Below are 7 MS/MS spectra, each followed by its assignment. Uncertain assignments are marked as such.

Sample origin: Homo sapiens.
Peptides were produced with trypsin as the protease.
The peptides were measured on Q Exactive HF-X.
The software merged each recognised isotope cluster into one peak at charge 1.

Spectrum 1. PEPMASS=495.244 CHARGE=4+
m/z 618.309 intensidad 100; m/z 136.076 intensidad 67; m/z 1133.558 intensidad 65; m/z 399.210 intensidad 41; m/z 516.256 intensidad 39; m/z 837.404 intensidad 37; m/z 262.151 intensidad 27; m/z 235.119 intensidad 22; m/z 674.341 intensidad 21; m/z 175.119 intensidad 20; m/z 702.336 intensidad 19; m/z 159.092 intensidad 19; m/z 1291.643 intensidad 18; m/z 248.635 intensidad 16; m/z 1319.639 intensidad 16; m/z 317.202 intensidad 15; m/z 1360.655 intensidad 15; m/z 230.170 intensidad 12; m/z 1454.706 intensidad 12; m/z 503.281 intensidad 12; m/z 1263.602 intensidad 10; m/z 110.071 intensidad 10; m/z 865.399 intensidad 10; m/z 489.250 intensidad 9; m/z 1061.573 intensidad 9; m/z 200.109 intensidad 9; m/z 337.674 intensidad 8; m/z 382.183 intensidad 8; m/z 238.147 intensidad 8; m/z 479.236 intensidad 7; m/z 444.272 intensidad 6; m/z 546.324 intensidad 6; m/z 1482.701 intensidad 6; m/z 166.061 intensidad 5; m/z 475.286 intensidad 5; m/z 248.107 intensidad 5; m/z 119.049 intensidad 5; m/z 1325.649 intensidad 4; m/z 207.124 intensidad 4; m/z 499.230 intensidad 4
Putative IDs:
- (tmt)-SWDPFRDWYPHSR, probability 99%
Protein match: Heat shock protein beta-1 (HSPB1, P04792)
Taxon: Homo sapiens
Ion assignments: 110.071 = immonium H | 136.076 = immonium Y | 159.092 = immonium W | 175.119 = y1 | 200.109 = y3^2 | 207.124 = int(PH-28) | 230.170 = cleaved tag | 235.119 = int(PH) | 248.635 = y4^2 | 262.151 = y2 | 317.202 = b1 | 382.183 = y3-17 | 399.210 = y3 | 475.286 = a2 | 479.236 = y4-17 | 503.281 = b2 | 516.256 = int(DPFR) | 618.309 = b3 | 702.336 = int(PFRDW) | 865.399 = int(PFRDWY) | 1133.558 = b7 | 1263.602 = y9 | 1291.643 = a8 | 1319.639 = b8 | 1360.655 = y10 | 1454.706 = a9 | 1482.701 = b9

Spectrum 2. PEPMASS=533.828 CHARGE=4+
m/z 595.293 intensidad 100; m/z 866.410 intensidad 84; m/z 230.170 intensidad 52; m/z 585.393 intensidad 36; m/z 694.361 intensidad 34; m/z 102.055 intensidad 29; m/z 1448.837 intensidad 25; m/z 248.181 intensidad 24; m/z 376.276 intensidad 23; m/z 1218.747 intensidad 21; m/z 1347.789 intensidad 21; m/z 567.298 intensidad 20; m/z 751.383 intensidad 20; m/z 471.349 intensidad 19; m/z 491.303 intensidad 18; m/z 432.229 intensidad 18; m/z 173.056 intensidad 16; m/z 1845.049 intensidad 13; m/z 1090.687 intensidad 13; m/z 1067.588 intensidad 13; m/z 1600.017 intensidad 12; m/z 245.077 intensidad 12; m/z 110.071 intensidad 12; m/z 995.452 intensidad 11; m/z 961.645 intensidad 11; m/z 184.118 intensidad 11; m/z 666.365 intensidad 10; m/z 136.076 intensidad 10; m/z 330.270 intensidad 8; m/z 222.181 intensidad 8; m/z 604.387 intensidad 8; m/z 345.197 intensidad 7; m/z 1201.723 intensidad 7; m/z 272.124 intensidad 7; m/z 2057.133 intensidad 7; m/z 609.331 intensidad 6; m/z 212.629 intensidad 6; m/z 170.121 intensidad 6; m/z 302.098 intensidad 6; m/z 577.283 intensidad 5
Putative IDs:
- K(tmt)LNVTEQEK(tmt)IDK(tmt), probability 60%
- (tmt)-KLNVTEQEK(tmt)IDK(tmt), probability 40%
Localization is not certain.
Protein match: Alpha-enolase (ENO1, P06733)
Taxon: Homo sapiens
Ion assignments under the best match: 102.055 = immonium E | 230.170 = cleaved tag | 330.270 = a1 | 376.276 = y1 | 471.349 = b2 | 491.303 = y2 | 585.393 = b3 | 604.387 = y3 | 961.645 = y4 | 1090.687 = y5 | 1201.723 = y6-17 | 1218.747 = y6 | 1347.789 = y7 | 1448.837 = y8

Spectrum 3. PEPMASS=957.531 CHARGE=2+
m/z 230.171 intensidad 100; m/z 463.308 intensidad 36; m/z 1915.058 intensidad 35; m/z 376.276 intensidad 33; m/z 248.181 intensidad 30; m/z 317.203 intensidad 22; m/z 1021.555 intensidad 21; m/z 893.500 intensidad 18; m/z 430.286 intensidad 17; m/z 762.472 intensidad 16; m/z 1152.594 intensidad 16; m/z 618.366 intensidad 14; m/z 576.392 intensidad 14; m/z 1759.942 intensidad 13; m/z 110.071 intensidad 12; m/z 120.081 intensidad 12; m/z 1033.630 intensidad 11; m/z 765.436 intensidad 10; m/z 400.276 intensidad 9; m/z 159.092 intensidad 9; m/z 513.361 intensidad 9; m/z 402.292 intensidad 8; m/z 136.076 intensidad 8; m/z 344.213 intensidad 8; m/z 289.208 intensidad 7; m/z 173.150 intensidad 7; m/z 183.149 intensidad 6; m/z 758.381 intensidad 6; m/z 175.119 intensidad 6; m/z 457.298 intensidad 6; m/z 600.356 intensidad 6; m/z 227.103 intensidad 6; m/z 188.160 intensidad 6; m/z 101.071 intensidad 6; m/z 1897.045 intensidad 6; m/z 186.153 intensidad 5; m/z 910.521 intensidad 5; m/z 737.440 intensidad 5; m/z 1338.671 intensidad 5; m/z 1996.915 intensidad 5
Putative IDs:
- (tmt)-SLSTFQQMWISK(tmt), probability 99%
Ion assignments: 101.071 = immonium Q | 120.081 = immonium F | 159.092 = immonium W | 230.171 = cleaved tag | 289.208 = a1 | 317.203 = b1 | 376.276 = y1 | 402.292 = a2 | 430.286 = b2 | 463.308 = y2 | 576.392 = y3 | 600.356 = b4-18 | 618.366 = b4 | 737.440 = a5 | 762.472 = y4 | 765.436 = b5 | 893.500 = b6 | 1021.555 = b7 | 1152.594 = b8 | 1338.671 = b9

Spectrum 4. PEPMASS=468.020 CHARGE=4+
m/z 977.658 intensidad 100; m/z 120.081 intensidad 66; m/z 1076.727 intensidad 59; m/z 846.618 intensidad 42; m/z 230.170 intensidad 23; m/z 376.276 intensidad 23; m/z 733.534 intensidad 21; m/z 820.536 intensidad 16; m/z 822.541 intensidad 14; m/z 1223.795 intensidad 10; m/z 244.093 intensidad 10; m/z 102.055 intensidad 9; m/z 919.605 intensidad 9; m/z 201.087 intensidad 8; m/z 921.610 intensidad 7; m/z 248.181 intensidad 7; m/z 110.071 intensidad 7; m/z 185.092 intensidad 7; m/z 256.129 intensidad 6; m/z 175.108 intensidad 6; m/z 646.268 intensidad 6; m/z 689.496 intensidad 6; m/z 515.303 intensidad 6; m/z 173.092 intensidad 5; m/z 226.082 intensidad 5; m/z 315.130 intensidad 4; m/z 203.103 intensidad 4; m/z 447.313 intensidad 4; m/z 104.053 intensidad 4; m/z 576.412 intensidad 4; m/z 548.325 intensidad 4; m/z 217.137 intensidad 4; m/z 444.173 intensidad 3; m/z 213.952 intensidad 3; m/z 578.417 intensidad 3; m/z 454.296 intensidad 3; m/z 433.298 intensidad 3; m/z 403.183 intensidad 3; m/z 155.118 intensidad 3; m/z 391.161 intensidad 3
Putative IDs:
- TTAENEFVMLK(tmt)K(tmt), probability 99%
Protein match: Keratin, type II cytoskeletal 5 (KRT5, P13647)
Taxon: Homo sapiens
Ion assignments: 102.055 = immonium E | 104.053 = immonium M | 120.081 = immonium F | 173.092 = int(TA) | 175.108 = a2 | 185.092 = b2-18 | 201.087 = int(AE) | 203.103 = b2 | 226.082 = int(EN-18) | 230.170 = cleaved tag | 244.093 = int(EN) | 256.129 = b3-18 | 315.130 = int(AEN) | 376.276 = y1 | 391.161 = int(NEF) | 403.183 = b4 | 444.173 = int(AENE) | 646.268 = b6 | 733.534 = y2 | 846.618 = y3 | 977.658 = y4 | 1076.727 = y5 | 1223.795 = y6

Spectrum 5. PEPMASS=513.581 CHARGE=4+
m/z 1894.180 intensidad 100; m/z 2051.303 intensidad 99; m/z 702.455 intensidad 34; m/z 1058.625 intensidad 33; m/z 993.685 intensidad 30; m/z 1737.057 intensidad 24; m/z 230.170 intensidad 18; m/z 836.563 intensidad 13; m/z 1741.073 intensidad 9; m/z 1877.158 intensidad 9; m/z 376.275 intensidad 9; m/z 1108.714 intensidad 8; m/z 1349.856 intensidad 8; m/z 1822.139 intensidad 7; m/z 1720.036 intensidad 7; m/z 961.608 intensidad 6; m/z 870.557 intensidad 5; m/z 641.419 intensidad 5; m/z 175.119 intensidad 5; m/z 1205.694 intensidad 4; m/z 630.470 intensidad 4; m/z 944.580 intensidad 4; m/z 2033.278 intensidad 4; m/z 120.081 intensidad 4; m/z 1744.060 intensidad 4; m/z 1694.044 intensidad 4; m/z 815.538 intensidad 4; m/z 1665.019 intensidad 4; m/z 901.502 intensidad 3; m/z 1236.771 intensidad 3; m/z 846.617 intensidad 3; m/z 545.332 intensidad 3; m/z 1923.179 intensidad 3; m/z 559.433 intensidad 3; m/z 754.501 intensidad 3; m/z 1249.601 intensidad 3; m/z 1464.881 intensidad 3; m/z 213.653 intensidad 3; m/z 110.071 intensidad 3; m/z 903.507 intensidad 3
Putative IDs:
- (tmt)-K(tmt)DLQN(deam)FLK(tmt)K(tmt), probability 90%
- (tmt)-K(tmt)DLQ(deam)NFLK(tmt)K(tmt), probability 10%
Localization is not certain.
Protein match: Protein S100-A9 (S100A9, P06702)
Taxon: Homo sapiens
Ion assignments under the best match: 120.081 = immonium F | 230.170 = cleaved tag | 376.275 = y1 | 559.433 = a1 | 702.455 = b2 | 815.538 = b3 | 846.617 = y3 | 993.685 = y4 | 1058.625 = b5 | 1108.714 = y5 | 1205.694 = b6 | 1236.771 = y6 | 1349.856 = y7 | 1464.881 = y8 | 2051.303 = prec

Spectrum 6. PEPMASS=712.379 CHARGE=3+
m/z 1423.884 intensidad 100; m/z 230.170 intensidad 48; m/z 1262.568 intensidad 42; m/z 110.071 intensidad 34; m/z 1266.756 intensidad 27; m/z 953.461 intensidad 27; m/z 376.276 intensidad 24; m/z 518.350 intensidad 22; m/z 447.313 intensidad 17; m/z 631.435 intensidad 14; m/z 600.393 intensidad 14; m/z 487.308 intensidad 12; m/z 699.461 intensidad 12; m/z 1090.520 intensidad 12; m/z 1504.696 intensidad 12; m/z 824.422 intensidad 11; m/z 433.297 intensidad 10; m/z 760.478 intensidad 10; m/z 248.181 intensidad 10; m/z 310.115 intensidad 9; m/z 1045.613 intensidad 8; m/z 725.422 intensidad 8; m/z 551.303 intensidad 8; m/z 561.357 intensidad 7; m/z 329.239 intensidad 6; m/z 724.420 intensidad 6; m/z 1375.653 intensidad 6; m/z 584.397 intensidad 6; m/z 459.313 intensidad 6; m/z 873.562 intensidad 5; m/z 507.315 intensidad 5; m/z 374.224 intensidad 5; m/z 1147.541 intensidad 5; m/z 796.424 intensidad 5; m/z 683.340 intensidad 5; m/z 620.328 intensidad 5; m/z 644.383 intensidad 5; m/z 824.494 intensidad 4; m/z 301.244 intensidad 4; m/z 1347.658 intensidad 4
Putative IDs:
- (tmt)-ASYC(cam)IEHGDLELAAK(tmt), probability 99%
Protein match: MICOS complex subunit MIC60 (IMMT, Q16891)
Taxon: Homo sapiens
Ion assignments: 110.071 = immonium H | 230.170 = cleaved tag | 310.115 = int(HGD) | 376.276 = y1 | 447.313 = y2 | 518.350 = y3 | 551.303 = b3 | 631.435 = y4 | 760.478 = y5 | 796.424 = a5 | 824.422 = b5 | 873.562 = y6 | 953.461 = b6 | 1045.613 = y8 | 1090.520 = b7 | 1147.541 = b8 | 1262.568 = b9 | 1347.658 = a10 | 1375.653 = b10 | 1504.696 = b11

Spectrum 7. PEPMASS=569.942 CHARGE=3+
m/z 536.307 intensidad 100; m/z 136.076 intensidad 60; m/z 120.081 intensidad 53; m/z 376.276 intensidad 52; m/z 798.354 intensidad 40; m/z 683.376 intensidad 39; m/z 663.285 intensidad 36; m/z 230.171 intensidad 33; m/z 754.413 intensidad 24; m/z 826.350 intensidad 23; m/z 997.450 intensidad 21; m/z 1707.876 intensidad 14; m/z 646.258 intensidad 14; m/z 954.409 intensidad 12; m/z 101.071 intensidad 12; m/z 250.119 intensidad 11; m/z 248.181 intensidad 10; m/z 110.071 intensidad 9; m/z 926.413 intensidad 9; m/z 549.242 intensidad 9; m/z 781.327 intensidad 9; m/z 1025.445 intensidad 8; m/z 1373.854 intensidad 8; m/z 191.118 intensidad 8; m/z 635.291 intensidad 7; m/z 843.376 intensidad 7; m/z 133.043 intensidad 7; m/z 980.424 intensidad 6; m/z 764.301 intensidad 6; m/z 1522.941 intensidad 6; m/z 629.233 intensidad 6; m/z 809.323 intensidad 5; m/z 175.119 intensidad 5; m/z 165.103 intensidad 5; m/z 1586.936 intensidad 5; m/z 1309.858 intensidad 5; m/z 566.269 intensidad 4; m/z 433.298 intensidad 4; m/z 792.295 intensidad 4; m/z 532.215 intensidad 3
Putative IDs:
- NYRDNYQAFC(cam)K(tmt), probability 99%
Protein match: Desmoplakin (DSP, P15924)
Taxon: Homo sapiens
Ion assignments: 101.071 = immonium Q | 120.081 = immonium F | 133.043 = immonium C(cam) | 136.076 = immonium Y | 230.171 = cleaved tag | 250.119 = a2 | 376.276 = y1 | 532.215 = b4-17 | 536.307 = y2 | 549.242 = b4 | 635.291 = a5 | 646.258 = b5-17 | 663.285 = b5 | 683.376 = y3 | 754.413 = y4 | 798.354 = a6 | 809.323 = b6-17 | 826.350 = b6 | 926.413 = a7 | 954.409 = b7 | 997.450 = a8 | 1025.445 = b8